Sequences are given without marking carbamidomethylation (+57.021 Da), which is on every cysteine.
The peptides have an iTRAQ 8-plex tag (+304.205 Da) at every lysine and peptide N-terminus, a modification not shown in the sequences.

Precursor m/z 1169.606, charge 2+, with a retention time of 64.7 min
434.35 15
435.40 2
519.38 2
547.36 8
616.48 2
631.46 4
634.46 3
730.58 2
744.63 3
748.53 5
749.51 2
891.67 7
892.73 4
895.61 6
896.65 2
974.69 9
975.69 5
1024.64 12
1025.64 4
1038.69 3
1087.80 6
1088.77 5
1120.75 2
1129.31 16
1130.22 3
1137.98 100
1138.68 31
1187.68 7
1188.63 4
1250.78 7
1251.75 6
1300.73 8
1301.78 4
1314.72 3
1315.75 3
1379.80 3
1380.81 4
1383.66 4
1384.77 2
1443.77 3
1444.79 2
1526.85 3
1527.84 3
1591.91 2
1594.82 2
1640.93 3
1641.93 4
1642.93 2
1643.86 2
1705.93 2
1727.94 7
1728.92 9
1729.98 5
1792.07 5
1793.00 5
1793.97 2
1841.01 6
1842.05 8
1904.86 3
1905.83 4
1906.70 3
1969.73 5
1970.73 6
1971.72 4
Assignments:
631.46: y6
744.63: y7
891.67: y8
1038.69: y9
1314.72: y11
1443.77: y12
1792.07: y15
434.35: b1
547.36: b2
634.46: b3
748.53: b4
895.61: b5
1024.64: b6
1187.68: b7
1300.73: b8
1594.82: b10
616.48: b3-H2O
730.58: b4-H2O
519.38: a2
435.40: b1 M+1
749.51: b4 M+1
892.73: y8 M+1
1025.64: b6 M+1
1188.63: b7 M+1
1301.78: b8 M+1
1315.75: y11 M+1
1444.79: y12 M+1
1793.00: y15 M+1
Likeliest peptide: EISNFEYLM[Oxidation]FLNTIAGR (99%)
Theoretical neutral mass: 2337.1982 Da; Matched intensity: 31%; Bond coverage: 11 of 16; Measured neutral mass: 2337.197 Da

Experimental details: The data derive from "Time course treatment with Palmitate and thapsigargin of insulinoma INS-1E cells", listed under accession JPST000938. The sample is from Rattus rattus. Recorded for this sample: material: INS-1E insulinoma cells; strain: INS-1E. Protease for the digest: trypsin. Instrument: LTQ Orbitrap Velos; fragmentation: CID. Low-resolution MS/MS; allow 0.5 m/z on fragment masses.